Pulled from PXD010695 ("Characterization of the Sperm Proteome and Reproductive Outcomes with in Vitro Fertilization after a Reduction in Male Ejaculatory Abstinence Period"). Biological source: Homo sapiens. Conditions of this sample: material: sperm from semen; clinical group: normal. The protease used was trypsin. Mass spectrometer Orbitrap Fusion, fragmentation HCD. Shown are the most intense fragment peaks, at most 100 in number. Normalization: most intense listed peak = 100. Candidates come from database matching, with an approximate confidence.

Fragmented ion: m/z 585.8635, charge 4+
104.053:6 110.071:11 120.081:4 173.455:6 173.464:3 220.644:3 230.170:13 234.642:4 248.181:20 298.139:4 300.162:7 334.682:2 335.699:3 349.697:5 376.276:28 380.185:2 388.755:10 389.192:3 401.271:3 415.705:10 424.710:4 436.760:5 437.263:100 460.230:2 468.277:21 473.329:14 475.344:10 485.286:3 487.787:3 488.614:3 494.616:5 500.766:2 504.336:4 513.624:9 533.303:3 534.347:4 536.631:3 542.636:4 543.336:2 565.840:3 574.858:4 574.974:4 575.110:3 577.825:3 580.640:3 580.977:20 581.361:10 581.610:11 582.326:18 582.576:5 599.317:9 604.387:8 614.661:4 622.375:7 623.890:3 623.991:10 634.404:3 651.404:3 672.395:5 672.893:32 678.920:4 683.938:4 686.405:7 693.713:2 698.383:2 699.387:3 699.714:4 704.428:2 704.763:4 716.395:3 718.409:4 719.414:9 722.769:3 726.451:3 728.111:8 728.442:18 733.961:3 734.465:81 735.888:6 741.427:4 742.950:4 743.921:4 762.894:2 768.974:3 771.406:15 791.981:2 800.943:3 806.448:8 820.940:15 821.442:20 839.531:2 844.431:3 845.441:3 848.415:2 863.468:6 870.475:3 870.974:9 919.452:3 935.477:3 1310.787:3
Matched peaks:
y1 +K[+229.1629]	376.276
y2 +P	473.329
y9++	634.404
y10++ +V	683.938
y11++ +T	734.465
y12++ +N[+0.9840]	791.981
b4++	437.263
b5++ +T	487.787
b7++ +VG	565.840
b8++ +L	622.375
b9++ +I	678.920
b10++ +Q	742.950
y4-NH3	726.451
y5-NH3	839.531
precursor-H2O++++	581.361
precursor-NH3++++	581.610
whole tag	230.170
Possible identities:
#1 [+229.1629]-GK[+229.1629]NN[+0.9840]TVGLIQLNRPK[+229.1629]: 0.95
Modifications: a TMT 6/10/11-plex tag on the N-terminus, a TMT 6/10/11-plex tag on K2, deamidation on N4 and a TMT 6/10/11-plex tag on K15 | Formula: C95[13C]12H185N26[15N]3O28 | Theoretical neutral mass: 2339.4257 Da | Mass error: -0.4 ppm | Explained intensity: 36% | Taxon: Homo sapiens | Measured neutral mass: 2339.425 Da